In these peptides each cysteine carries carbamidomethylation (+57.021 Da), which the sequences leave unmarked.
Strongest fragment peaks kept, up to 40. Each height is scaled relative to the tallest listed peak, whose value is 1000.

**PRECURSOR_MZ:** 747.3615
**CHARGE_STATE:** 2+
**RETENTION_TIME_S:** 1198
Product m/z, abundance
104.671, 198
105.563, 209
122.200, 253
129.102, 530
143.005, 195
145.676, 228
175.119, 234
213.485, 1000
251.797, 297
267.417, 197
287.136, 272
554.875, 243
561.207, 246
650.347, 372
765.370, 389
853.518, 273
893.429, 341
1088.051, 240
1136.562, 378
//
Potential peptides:
1) SAQADKQDISSSTR (90%)
Mods: none | Chemical formula: C58H100N20O26 | Matched intensity: 33% | Backbone bonds with an ion: 6 of 13 | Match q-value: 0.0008 | Peptide ends: one end was not made by the enzyme
Identified fragments:
  765.370 y7
  1136.562 y10
  650.347 y6
  893.429 y8
  287.136 b3
  175.119 y1

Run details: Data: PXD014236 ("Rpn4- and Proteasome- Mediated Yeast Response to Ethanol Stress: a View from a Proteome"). The sample was prepared from Saccharomyces cerevisiae. Sample conditions: medium: YPD. Cleaved with trypsin. Measured on Q Exactive HF.